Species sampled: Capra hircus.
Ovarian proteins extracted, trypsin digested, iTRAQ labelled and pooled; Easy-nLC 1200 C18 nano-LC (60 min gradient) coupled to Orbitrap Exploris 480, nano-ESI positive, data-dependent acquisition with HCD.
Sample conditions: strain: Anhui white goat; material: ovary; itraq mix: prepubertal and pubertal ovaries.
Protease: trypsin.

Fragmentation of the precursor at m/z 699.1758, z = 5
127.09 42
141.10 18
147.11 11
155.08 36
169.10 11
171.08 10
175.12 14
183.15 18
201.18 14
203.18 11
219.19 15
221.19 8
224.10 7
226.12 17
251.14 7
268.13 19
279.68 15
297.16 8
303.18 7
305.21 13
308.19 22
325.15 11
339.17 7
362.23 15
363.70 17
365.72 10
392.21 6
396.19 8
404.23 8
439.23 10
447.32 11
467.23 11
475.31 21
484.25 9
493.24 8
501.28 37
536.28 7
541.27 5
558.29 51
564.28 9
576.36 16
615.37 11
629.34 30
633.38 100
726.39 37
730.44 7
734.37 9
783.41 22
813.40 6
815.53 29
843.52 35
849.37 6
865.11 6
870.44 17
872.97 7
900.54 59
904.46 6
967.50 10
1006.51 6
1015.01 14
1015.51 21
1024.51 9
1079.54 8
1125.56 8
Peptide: (itraq8)-GLTGPIGPP(ox)GPAGAP(ox)GDK(itraq8)GETGPSGPAGPTGAR, 65%; alternatively none of these, 35%
Neutral mass: 3490.843 Da
Peak identities:
127.09 42 int. GP-CO
141.10 18 int. PA-CO
147.11 11 unknown
155.08 36 int. GP
169.10 11 int. PA
171.08 10 int. P(ox)G
175.12 14 y(1)
183.15 18 unknown
201.18 14 unknown
203.18 11 unknown
219.19 15 unknown
221.19 8 unknown
224.10 7 unknown
226.12 17 int. GPA
251.14 7 y(5)++
268.13 19 int. GPP(ox)
279.68 15 unknown
297.16 8 int. PAGA
303.18 7 y(3)
305.21 13 intact tag
308.19 22 unknown
325.15 11 int. GPP(ox)G
339.17 7 int. P(ox)GPA
362.23 15 b(1)
363.70 17 y(8)++
365.72 10 unknown
392.21 6 y(9)++
396.19 8 int. P(ox)GPAG
404.23 8 y(4)
439.23 10 unknown
447.32 11 a(2)
467.23 11 int. P(ox)GPAGA
475.31 21 b(2)
484.25 9 y(11)++
493.24 8 int. PP(ox)GPAG
501.28 37 y(5)
536.28 7 unknown
541.27 5 y(6)-NH3
558.29 51 y(6)
564.28 9 unknown
576.36 16 b(3)
615.37 11 b(4)-H2O
629.34 30 y(7)
633.38 100 b(4)
726.39 37 y(8)
730.44 7 b(5)
734.37 9 unknown
783.41 22 y(9)
813.40 6 unknown
815.53 29 a(6)
843.52 35 b(6)
849.37 6 unknown
865.11 6 unknown
870.44 17 y(10)
872.97 7 unknown
900.54 59 b(7)
904.46 6 int. P(ox)GDK(itraq8)GE
967.50 10 y(11)
1006.51 6 y(31)+++
1015.01 14 y(19)++
1015.51 21 y(19)++ iso1
1024.51 9 y(12)
1079.54 8 unknown
1125.56 8 y(13)